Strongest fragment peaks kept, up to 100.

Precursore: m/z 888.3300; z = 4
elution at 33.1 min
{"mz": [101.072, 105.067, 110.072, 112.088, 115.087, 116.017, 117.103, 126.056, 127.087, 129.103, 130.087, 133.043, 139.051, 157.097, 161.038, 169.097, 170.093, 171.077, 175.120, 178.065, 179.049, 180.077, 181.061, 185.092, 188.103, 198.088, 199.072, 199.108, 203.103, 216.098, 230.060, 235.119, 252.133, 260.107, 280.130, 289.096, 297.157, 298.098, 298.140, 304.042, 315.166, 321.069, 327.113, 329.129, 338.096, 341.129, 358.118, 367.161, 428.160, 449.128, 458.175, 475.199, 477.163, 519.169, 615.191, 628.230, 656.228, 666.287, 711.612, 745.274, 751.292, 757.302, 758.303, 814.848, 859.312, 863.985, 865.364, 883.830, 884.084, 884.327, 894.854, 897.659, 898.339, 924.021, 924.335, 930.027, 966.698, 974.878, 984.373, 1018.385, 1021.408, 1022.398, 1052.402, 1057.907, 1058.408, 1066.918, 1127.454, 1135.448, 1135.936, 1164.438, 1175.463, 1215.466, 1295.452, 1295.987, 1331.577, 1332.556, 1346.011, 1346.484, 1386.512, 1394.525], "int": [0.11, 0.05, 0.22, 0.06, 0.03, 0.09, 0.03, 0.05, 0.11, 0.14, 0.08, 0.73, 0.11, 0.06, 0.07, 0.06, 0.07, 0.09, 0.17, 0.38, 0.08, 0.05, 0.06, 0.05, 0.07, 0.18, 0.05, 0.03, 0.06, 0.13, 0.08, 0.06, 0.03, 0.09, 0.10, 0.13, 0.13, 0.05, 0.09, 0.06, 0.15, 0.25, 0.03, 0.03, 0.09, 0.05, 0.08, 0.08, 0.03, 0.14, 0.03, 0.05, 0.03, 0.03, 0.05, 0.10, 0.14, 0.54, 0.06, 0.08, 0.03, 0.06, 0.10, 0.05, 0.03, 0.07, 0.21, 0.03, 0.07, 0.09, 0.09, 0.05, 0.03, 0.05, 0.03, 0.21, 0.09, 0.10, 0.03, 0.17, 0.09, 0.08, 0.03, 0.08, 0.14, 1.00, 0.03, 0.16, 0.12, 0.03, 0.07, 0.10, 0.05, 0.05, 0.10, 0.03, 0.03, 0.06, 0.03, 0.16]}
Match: QSVC(+57.02)C(+57.02)QPTC(+57.02)C(+57.02)HPSC(+57.02)C(+57.02)ISSC(+57.02)C(+57.02)RPSC(+57.02)C(+57.02)VSR
Posterior probability: 99%
Other candidates: none found
Chemical formula: C131H216N48O48S10; Theoretical neutral mass: 3549.3144 Da; Matched intensity: 61%; Backbone bonds with an ion: 15 of 27; Order not shown by the fragments: Q1-S2, C5-Q6, P12-S13, S17-R21, P22-S27
Assignments: 1066.918: y17++ | 133.043: Imm-C(cam) | 321.069: internal C(+57.02)C(+57.02) | 110.072: Imm-H | 930.027: y22+++ | 865.364: y7 | 198.088: b2-H2O | 175.120: y1 | 1018.385: b16++ | 1135.448: y18++ | 1394.525: y22++ | 315.166: b3 | 1058.408: y17-NH3++ | 656.228: internal PTC(+57.02)C(+57.02)H | 449.128: internal C(+57.02)C(+57.02)Q | 289.096: internal C(+57.02)Q | 216.098: b2 | 297.157: b3-H2O | 101.072: a1 | 758.303: y12++ | 1215.466: y19++ | 974.878: y15++ | 894.854: y14++ | 298.140: b3-NH3 | 260.107: internal VC(+57.02) | 1057.907: y17-H2O++ | 745.274: b6-H2O | 863.985: y20+++ | 884.084: precursor-NH3++++ | 188.103: a2 | 235.119: internal HP | 157.097: internal PS-CO | 711.612: y17+++ | 112.088: Imm-R-NH3 | 757.302: y18+++ | 1295.452: y20++ | 185.092: internal PS | 475.199: b4 | 199.072: b2-NH3 | 897.659: y21+++ | 298.098: internal C(+57.02)H | 814.848: y13++ | 199.108: internal PT | 883.830: precursor-H2O++++ | 519.169: internal PTC(+57.02)C(+57.02) | 751.292: y6-NH3 | 1346.011: y21++ | 458.175: b4-NH3

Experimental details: Sample: Homo sapiens. Recorded for this sample: material: peripheral blood mononuclear cells; treatment: inflammatory stimulation; extract: nuclear proteins; method: Q Exactive LC-MS/MS. The method of fragmentation was HCD.